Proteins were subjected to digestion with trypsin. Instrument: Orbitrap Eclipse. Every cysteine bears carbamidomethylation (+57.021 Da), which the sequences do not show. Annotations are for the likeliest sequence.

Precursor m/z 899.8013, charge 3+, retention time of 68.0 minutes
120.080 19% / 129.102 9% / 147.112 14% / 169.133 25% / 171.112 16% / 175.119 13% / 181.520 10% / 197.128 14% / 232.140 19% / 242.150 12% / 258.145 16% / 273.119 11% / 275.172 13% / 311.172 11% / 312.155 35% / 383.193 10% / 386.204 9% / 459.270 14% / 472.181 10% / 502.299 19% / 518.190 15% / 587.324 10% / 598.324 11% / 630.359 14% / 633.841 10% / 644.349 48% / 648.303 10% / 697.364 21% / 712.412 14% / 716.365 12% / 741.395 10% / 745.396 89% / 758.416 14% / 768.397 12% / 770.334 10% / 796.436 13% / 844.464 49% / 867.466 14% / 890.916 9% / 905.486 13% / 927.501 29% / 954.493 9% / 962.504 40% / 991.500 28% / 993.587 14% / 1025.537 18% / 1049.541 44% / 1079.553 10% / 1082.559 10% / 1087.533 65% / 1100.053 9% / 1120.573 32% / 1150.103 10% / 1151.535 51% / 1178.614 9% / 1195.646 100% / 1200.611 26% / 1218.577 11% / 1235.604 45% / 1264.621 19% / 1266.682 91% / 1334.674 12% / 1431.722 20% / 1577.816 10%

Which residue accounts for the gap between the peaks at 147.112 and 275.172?
The two peaks differ by 128.060; this matches glutamine (Q), residue mass 128.059.

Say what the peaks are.
- y1, 147.112
- y2, 275.172
- y4, 502.299
- y5, 630.359
- y6, 758.416
- y7, 905.486
- y8, 962.504
- y9, 1049.541
- y10, 1120.573
- y11, 1235.604
- y12, 1334.674
- y13, 1431.722
- y13^2, 716.365
- y21^2, 1100.053
- b2, 171.112
- b3, 242.150
- b8, 712.412
- b11, 993.587
- b13, 1195.646
- b13^2, 598.324
- b14, 1266.682
- b14^2, 633.841
- b17, 1577.816
- y1-H2O, 129.102
- y2-NH3, 258.145
- y6-NH3, 741.395
- y11-NH3, 1218.577
- b4-H2O, 311.172
- b13-NH3, 1178.614
- int PV-CO, 169.133
- int PV, 197.128
- int PVD, 312.155
- int DAPV, 383.193
- immonium F, 120.080

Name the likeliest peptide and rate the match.
LGASAVGRPLASDAPVDASGFQQNIQK
Reliability: 99%
Other candidates: n/a

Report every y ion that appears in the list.
y1, y2, y4, y5, y6, y7, y8, y9, y10, y11, y12, y13 and y21.